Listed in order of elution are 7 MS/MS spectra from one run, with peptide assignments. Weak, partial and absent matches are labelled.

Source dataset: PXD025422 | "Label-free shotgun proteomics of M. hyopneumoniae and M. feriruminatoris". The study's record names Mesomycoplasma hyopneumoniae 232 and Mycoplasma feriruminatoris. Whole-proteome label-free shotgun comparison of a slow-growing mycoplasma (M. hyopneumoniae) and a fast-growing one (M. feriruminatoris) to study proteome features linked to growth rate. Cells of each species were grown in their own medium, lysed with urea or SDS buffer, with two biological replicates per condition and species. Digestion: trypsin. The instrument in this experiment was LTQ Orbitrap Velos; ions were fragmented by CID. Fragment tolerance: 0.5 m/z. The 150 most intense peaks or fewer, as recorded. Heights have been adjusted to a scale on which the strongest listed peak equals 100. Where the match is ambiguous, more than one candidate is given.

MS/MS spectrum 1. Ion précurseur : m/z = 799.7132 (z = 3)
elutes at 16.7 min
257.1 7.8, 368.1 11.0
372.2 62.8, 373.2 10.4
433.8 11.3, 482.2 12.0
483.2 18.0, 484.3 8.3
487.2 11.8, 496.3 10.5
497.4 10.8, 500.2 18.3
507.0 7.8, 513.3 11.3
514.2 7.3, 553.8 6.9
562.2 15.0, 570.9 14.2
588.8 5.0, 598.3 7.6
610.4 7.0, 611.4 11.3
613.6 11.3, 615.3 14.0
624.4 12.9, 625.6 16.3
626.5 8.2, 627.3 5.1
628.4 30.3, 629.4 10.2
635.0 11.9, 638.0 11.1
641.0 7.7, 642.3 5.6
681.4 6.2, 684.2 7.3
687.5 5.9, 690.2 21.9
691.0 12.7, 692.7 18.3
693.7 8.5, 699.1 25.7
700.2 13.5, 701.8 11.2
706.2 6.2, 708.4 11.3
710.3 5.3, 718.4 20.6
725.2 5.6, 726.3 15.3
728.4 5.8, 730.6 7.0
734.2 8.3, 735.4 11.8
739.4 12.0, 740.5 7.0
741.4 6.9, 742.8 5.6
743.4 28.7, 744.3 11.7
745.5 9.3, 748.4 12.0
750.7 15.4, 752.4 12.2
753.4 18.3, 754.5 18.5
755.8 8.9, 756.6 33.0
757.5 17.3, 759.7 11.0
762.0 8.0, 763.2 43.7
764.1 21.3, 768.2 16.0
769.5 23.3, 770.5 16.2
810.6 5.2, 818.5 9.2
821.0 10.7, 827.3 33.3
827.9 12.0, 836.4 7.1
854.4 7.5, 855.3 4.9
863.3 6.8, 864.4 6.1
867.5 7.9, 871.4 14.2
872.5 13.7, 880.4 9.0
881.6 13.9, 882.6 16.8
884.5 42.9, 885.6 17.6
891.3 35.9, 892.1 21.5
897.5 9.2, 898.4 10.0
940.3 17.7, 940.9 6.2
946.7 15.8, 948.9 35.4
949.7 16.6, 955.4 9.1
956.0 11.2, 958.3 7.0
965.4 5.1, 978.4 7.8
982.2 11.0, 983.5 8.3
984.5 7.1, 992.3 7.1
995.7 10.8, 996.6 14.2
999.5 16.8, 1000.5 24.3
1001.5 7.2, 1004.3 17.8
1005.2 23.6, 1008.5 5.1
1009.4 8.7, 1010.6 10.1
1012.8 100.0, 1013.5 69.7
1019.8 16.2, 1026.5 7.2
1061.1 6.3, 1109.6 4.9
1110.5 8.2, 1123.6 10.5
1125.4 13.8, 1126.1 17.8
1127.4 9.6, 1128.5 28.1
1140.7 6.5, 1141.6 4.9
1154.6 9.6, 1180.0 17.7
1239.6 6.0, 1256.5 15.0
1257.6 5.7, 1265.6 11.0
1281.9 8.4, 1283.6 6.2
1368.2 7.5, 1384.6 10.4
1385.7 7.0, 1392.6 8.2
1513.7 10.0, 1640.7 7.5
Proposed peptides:
* TEQQQQQQ[Deamidated]QQQQQQQ[Deamidated]PQKK | 0.10
* TEQQQQQQ[Deamidated]QQQQ[Deamidated]QQQPQKK | 0.05
* TEQQQQQ[Deamidated]QQQQQQQQ[Deamidated]PQKK | 0.05
* TEQQQQQQ[Deamidated]QQQQQQ[Deamidated]QPQKK | 0.05
Observed mass: 2396.118 Da
Marked peaks (best match): b6(2+) = 372.2, b4 = 487.2, y4 = 500.2, b5-NH3 = 598.3, y5-H2O = 611.4, b5 = 615.3, b6-NH3 = 726.3, b6 = 743.4, b6 M+1 = 744.3, b12(2+) = 756.6, b13(2+) = 821.0, y13(2+) = 827.9, b7-NH3 = 854.4, b7-NH3 M+1 = 855.3, y7-H2O = 867.5, b7 = 871.4, b14(2+) = 884.5, y15(2+) = 956.0, y8-NH3 = 996.6, b8 = 1000.5, b8 M+1 = 1001.5, y8 = 1013.5, b18(2+) = 1126.1, b9 = 1128.5, b10-NH3 = 1239.6, b10 = 1256.5, b10 M+1 = 1257.6, b11 = 1384.6, b11 M+1 = 1385.7, b13 = 1640.7

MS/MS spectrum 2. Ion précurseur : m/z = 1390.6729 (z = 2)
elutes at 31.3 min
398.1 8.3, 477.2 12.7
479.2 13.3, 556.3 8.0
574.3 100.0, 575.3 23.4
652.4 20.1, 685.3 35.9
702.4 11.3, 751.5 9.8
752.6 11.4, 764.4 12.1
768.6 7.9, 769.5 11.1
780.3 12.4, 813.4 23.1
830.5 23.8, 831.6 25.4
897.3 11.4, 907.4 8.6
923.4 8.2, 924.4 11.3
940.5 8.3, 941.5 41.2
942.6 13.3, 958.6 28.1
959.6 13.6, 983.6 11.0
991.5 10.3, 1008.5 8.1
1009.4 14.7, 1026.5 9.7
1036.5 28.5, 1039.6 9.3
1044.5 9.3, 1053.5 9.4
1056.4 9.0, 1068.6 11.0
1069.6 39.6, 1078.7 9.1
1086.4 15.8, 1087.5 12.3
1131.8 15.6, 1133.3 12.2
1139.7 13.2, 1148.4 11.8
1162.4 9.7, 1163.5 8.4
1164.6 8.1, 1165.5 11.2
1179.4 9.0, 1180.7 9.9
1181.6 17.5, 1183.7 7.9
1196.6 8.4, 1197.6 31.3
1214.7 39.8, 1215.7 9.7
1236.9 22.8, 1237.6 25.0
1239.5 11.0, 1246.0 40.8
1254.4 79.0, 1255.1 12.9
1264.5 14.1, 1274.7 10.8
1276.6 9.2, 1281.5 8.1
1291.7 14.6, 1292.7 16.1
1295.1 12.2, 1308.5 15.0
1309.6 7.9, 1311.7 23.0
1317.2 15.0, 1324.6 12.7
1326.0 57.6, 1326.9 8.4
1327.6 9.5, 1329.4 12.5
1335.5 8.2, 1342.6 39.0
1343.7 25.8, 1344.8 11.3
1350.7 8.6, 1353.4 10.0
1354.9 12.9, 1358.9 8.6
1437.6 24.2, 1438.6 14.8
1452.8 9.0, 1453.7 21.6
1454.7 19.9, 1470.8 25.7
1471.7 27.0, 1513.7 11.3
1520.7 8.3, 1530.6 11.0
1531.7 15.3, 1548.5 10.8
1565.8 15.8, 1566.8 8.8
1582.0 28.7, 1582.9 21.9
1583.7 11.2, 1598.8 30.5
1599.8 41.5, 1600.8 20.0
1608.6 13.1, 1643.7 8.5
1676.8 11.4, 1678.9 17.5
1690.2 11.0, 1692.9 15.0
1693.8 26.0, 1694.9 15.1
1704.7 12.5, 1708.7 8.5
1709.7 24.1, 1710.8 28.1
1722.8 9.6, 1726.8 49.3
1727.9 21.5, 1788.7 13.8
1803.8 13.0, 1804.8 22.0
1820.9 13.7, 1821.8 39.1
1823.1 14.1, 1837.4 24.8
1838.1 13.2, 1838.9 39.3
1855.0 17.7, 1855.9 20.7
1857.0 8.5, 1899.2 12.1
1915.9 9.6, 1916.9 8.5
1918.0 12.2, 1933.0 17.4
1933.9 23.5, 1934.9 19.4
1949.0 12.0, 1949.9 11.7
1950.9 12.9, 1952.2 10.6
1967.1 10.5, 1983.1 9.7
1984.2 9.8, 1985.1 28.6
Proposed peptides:
* GTNPDLAQQQQQQQQQQQQPQTTK with an M+1 precursor | 0.98
Theoretical neutral mass: 2778.3281 Da; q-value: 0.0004; Protein's organism: Mesomycoplasma hyopneumoniae; Observed mass: 2779.331 Da (M+1 peak)
Marked peaks: y4 = 477.2, y5-H2O = 556.3, y5 = 574.3, y5 M+1 = 575.3, b7-NH3 = 652.4, y6-NH3 = 685.3, y6 = 702.4, b8-NH3 = 780.3, y7-NH3 = 813.4, y7 = 830.5, b9-H2O = 907.4, y8-H2O = 940.5, y8-NH3 = 941.5, y8-NH3 M+1 = 942.6, y8 = 958.6, y8 M+1 = 959.6, b10-NH3 = 1036.5, b10 = 1053.5, y9-NH3 = 1069.6, y9 = 1086.4, y9 M+1 = 1087.5, b11 = 1181.6, y10-NH3 = 1197.6, y10 = 1214.7, y10 M+1 = 1215.7, y21(2+) = 1254.4, y11 = 1342.6, y11 M+1 = 1343.7, b13 = 1437.6, b13 M+1 = 1438.6, y12 = 1470.8, y12 M+1 = 1471.7, b14 = 1565.8, b14 M+1 = 1566.8, y13 = 1598.8, b15-NH3 = 1676.8, b15 = 1693.8, b15 M+1 = 1694.9, y14 = 1726.8, y14 M+1 = 1727.9, b16-H2O = 1803.8, b16-NH3 = 1804.8, b16 = 1821.8, y15 = 1855.0, y15 M+1 = 1855.9, y16 = 1983.1, y16 M+1 = 1984.2

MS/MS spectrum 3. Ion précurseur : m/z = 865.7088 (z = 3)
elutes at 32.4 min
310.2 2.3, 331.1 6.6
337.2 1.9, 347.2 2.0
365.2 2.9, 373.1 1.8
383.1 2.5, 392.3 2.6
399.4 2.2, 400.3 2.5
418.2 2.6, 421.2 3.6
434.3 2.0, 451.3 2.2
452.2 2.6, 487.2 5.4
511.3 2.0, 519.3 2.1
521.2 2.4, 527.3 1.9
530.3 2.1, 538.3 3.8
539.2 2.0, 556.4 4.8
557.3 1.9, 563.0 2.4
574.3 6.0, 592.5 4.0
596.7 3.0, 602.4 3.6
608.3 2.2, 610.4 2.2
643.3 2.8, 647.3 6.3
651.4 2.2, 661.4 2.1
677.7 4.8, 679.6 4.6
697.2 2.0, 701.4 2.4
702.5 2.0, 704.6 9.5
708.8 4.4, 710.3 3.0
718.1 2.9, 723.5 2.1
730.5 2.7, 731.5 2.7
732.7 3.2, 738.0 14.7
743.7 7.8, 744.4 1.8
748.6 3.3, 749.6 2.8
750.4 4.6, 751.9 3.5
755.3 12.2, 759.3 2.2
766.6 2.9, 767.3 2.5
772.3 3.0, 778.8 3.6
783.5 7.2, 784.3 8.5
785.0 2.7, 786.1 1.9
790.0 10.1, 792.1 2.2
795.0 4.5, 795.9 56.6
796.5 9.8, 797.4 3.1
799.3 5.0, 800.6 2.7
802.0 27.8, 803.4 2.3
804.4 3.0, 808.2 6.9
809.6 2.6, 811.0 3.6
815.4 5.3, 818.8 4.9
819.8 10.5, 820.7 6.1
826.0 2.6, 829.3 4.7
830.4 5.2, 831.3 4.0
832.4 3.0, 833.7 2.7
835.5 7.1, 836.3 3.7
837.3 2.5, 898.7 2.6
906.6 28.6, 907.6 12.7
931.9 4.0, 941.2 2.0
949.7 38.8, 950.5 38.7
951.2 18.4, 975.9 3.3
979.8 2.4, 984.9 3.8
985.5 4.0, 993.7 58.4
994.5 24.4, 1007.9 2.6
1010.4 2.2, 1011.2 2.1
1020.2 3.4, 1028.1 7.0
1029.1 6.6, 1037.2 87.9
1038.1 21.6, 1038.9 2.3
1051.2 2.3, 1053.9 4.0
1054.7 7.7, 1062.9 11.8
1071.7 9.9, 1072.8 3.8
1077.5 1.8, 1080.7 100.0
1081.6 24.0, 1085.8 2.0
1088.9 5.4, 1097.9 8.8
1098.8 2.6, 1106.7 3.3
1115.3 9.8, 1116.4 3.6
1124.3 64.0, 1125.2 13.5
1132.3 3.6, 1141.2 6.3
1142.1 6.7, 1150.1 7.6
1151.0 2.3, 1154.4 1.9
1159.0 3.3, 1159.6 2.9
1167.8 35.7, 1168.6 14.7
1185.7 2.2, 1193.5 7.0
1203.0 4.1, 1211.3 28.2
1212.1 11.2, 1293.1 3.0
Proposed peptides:
* SSSSSSSSSSSETDTNKPENAVEYK | 0.99
Theoretical neutral mass: 2594.1104 Da; Precursor mass error: -2.2 ppm; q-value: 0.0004; Protein's organism: Mesomycoplasma hyopneumoniae; Observed mass: 2594.105 Da
Marked peaks: y2 = 310.2, y4 = 538.3, b8 = 697.2, y12(2+) = 704.6, y13(2+) = 755.3, b9 = 784.3, y14(2+) = 819.8, y16(2+) = 906.6, y17(2+) or y8 = 949.7, y18(2+) = 993.7, y19(2+) = 1037.2, y20-H2O(2+) = 1071.7, y20(2+) = 1080.7, y21(2+) = 1124.3, y22(2+) = 1167.8, y23(2+) = 1211.3

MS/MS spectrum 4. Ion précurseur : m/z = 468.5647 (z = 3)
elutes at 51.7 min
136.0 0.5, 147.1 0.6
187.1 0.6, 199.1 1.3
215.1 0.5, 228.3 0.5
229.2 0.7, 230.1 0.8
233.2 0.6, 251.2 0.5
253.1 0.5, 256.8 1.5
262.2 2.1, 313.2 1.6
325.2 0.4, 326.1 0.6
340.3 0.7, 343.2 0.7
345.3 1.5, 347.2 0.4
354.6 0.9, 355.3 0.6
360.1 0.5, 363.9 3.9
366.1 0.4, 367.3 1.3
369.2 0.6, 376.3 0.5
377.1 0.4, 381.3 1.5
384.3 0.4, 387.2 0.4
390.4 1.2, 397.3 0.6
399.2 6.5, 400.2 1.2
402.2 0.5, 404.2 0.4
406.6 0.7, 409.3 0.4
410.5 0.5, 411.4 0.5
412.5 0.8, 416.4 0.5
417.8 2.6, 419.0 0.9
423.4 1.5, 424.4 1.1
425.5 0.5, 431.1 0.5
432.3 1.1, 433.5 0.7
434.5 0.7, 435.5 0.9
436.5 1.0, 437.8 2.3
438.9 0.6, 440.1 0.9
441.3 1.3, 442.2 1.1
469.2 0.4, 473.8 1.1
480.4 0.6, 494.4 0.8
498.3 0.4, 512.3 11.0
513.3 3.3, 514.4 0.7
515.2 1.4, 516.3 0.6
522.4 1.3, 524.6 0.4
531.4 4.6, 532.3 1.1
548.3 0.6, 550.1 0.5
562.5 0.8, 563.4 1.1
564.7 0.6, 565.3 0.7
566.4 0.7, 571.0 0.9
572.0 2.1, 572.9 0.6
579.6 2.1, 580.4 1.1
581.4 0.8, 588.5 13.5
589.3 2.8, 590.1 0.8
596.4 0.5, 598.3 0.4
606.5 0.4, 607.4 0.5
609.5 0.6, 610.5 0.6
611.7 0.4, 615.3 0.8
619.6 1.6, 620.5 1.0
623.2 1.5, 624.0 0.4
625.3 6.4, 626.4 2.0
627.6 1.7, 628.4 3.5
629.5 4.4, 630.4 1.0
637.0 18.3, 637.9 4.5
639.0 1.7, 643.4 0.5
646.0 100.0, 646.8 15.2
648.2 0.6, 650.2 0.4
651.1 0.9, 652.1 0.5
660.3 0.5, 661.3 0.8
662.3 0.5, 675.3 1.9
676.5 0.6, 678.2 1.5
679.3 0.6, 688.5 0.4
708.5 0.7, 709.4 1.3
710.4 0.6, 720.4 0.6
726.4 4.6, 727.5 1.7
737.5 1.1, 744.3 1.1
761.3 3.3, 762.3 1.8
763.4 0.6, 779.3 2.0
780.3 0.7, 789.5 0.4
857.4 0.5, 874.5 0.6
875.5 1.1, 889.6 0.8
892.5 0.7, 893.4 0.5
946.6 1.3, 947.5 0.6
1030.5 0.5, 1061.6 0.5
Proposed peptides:
* LN[Deamidated]NDGYTLIHDK | 0.70
* LNN[Deamidated]DGYTLIHDK | 0.25
Protein's organism: Mesomycoplasma hyopneumoniae; Observed mass: 1402.672 Da
Marked peaks (best match): y2 = 262.2, y6(2+) = 363.9, y3 = 399.2, y3 M+1 = 400.2, b8-H2O(2+) = 437.8, y4 = 512.3, y4 M+1 = 513.3, y9(2+) = 531.4, b10(2+) = 572.0, y10(2+) = 588.5, y5 = 625.3, y5 M+1 = 626.4, b11(2+) = 629.5, y11-H2O(2+) = 637.0, y11(2+) = 646.0, y6 = 726.4, y6 M+1 = 727.5, b7-H2O = 761.3, b7-H2O M+1 = 762.3, b7 = 779.3, b7 M+1 = 780.3

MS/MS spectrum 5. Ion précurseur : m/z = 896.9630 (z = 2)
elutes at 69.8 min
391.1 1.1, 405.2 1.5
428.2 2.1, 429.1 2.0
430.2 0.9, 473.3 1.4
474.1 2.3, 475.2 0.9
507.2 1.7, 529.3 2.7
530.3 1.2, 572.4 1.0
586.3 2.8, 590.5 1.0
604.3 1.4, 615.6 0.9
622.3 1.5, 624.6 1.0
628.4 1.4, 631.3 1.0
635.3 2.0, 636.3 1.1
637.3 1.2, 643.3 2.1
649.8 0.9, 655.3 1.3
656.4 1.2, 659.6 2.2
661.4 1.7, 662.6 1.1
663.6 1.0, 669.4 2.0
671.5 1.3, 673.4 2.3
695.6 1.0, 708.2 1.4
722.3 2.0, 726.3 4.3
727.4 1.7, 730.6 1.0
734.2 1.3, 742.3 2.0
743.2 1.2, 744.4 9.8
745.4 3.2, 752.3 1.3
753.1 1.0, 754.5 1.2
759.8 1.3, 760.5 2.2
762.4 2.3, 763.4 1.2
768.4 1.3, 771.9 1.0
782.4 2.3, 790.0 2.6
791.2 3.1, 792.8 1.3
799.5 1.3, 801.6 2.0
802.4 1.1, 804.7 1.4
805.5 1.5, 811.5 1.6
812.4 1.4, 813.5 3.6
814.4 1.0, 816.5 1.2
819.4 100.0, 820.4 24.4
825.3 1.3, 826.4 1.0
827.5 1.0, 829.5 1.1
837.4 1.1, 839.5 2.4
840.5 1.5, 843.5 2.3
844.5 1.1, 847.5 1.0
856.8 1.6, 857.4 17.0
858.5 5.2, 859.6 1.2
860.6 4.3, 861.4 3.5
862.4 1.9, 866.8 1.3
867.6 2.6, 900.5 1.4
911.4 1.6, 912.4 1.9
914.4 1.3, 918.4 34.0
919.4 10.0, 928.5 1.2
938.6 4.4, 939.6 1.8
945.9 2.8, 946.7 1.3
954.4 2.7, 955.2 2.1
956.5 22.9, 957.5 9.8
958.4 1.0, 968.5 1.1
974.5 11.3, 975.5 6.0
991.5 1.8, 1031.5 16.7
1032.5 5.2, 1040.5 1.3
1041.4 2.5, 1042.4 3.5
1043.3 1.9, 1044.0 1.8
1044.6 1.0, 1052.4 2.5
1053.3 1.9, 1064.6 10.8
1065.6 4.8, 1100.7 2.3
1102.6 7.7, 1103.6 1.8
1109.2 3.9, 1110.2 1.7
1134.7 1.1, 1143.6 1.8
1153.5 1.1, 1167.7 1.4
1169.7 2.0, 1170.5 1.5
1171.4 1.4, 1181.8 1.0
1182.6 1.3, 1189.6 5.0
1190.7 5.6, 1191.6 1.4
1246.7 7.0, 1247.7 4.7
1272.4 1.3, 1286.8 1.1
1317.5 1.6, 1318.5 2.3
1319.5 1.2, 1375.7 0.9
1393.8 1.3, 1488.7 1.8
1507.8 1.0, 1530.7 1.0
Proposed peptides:
* TLAGGFGSAIVPSGASTGSR | 0.99
Theoretical neutral mass: 1791.9115 Da; Precursor mass error: -0.0 ppm; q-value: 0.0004; Protein's organism: Mesomycoplasma hyopneumoniae; Observed mass: 1791.911 Da
Marked peaks: b6-H2O = 529.3, b6-H2O M+1 = 530.3, b7-H2O = 586.3, y7 = 635.3, y7 M+1 = 636.3, b8-H2O = 673.4, y8 = 722.3, b9-H2O = 744.4, b9-H2O M+1 = 745.4, b9 = 762.4, b9 M+1 = 763.4, y18(2+) = 790.0, y9 = 819.4, y9 M+1 = 820.4, b10-H2O = 857.4, b10-H2O M+1 = 858.5, y10 = 918.4, y10 M+1 = 919.4, b11-H2O = 956.5, b11-H2O M+1 = 957.5, b11 = 974.5, b11 M+1 = 975.5, y11 = 1031.5, y11 M+1 = 1032.5, y12 = 1102.6, y12 M+1 = 1103.6, y13 = 1189.6, y14 = 1246.7, y14 M+1 = 1247.7

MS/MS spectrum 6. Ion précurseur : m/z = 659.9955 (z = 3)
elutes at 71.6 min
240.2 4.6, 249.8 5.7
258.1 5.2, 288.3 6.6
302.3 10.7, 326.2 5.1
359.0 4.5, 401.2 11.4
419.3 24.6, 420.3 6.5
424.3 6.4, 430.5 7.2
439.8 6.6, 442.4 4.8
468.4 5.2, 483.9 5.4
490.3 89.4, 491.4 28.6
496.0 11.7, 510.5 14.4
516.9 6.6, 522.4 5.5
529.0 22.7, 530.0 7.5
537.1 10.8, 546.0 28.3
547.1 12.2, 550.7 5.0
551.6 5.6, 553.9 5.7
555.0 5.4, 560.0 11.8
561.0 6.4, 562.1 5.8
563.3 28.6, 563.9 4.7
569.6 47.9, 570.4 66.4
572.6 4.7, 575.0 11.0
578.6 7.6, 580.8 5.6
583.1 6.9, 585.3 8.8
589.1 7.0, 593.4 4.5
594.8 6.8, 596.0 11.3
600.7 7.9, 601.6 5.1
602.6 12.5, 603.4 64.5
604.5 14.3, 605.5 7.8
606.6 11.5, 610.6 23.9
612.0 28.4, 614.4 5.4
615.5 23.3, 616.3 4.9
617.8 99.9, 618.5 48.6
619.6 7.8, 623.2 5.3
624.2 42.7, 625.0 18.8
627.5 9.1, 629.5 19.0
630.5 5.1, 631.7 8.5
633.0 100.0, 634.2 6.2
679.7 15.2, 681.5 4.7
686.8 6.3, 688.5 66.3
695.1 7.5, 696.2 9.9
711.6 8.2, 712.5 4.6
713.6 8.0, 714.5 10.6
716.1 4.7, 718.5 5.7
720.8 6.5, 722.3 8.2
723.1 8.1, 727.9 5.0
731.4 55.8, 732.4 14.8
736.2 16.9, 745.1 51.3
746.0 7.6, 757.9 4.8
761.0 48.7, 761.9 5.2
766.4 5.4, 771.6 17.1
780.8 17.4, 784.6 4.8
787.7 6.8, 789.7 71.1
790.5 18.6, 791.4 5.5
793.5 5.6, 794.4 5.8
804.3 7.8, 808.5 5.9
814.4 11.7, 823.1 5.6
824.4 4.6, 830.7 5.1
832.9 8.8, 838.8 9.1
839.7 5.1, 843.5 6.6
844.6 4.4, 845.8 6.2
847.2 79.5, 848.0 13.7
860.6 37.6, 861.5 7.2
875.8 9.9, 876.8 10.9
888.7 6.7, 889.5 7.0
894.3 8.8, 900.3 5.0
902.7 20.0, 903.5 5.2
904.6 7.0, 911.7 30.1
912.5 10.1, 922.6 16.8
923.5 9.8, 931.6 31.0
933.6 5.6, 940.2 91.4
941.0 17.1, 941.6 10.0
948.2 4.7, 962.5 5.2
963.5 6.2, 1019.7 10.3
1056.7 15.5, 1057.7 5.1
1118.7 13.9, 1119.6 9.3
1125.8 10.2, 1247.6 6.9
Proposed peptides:
* VGEDGPTHEPVEQLAMLR | 0.99
Theoretical neutral mass: 1976.9626 Da; Precursor mass error: +1.1 ppm; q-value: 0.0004; Protein's organism: Mesomycoplasma hyopneumoniae; Observed mass: 1976.965 Da
Marked peaks: y2 = 288.3, y5(2+) = 302.3, b4 = 401.2, y3 = 419.3, y3 M+1 = 420.3, y4 = 490.3, y4 M+1 = 491.4, b10(2+) = 510.5, y9(2+) = 529.0, b11(2+) = 560.0, y10(2+) = 593.4, y5 = 603.4, y5 M+1 = 604.5, b12-H2O(2+) = 615.5, b12(2+) = 624.2, b13(2+) = 688.5, y6 = 731.4, y6 M+1 = 732.4, b14(2+) = 745.1, y13(2+) = 761.0, y14(2+) = 789.7, b8 = 793.5, y7-NH3 = 843.5, y7-NH3 M+1 = 844.6, y15(2+) = 847.2, y7 = 860.6, y7 M+1 = 861.5, b17(2+) or y16-H2O(2+) = 902.7, y16(2+) = 911.7, y17(2+) = 940.2, y8-H2O = 941.6, y9 = 1056.7, y9 M+1 = 1057.7, b12 = 1247.6

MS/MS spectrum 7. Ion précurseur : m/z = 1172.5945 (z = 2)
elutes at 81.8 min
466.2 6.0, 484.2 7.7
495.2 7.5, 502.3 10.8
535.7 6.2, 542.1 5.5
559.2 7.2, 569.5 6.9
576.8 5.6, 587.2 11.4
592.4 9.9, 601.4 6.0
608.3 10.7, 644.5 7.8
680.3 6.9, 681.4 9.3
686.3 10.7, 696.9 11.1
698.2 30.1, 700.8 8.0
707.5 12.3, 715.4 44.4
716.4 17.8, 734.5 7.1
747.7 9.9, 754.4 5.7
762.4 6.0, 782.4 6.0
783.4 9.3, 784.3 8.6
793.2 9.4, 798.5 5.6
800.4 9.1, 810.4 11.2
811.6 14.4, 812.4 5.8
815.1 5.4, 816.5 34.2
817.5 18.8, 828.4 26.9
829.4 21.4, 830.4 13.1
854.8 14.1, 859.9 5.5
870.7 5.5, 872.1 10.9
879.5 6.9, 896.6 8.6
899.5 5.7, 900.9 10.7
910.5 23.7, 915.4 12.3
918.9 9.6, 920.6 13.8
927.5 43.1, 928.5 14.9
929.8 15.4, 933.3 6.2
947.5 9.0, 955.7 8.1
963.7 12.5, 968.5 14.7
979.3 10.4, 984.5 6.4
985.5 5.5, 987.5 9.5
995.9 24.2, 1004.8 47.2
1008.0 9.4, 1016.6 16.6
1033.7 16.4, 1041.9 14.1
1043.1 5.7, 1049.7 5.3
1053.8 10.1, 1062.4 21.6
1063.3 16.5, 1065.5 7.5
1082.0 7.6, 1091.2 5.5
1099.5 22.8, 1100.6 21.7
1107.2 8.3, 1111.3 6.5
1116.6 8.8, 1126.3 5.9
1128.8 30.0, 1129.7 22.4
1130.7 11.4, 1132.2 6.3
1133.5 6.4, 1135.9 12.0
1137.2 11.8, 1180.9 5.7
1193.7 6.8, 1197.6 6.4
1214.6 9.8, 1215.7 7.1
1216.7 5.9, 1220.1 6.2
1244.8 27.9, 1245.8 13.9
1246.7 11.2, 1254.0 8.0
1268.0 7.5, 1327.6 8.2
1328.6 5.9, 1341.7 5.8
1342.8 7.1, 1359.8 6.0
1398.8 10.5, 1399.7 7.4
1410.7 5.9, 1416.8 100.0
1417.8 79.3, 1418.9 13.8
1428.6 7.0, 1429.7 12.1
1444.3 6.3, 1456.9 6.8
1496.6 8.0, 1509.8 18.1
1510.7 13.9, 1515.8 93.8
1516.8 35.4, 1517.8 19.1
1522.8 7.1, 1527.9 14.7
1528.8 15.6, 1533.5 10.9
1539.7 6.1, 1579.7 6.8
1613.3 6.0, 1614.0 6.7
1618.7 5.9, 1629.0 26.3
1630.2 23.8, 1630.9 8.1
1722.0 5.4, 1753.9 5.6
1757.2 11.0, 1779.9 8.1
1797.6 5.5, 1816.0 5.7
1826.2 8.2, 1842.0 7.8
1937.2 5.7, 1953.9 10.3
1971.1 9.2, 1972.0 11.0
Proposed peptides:
* YGN[Deamidated]NHQIVGDDLTVTNVEILK with an M+1 precursor | 0.50
* YGNN[Deamidated]HQIVGDDLTVTNVEILK with an M+1 precursor | 0.40
Protein's organism: Mesomycoplasma hyopneumoniae; Observed mass: 2343.174 Da (M+1 peak)
Marked peaks (best match): y4 = 502.3, a5 = 559.2, b5 = 587.2, y5 = 601.4, b6-NH3 = 698.2, b6 = 715.4, b6 M+1 = 716.4, y7-H2O = 798.5, a7 = 800.4, b7-H2O = 810.4, y7 = 816.5, y7 M+1 = 817.5, b7 = 828.4, b16(2+) = 872.1, a8 = 899.5, b8-NH3 = 910.5, b8 = 927.5, b8 M+1 = 928.5, y17(2+) = 947.5, b9 = 984.5, y18(2+) = 1004.8, y9 = 1016.6, y19(2+) = 1062.4, b10 = 1099.5, y10 = 1129.7, y10 M+1 = 1130.7, b11-NH3 = 1197.6, b11 = 1214.6, b11 M+1 = 1215.7, y11 = 1244.8, y11 M+1 = 1245.8, b12 = 1327.6, b12 M+1 = 1328.6, y12-H2O = 1341.7, y12-NH3 = 1342.8, y12 = 1359.8, y13-H2O = 1398.8, b13-H2O = 1410.7, y13 = 1416.8, y13 M+1 = 1417.8, b13 = 1428.6, b14-H2O = 1509.8, y14 = 1515.8, y14 M+1 = 1516.8, b14 = 1527.9, b14 M+1 = 1528.8, y15 = 1629.0, y15 M+1 = 1630.2, b17 = 1842.0, b18-NH3 = 1953.9, b18 = 1971.1, b18 M+1 = 1972.0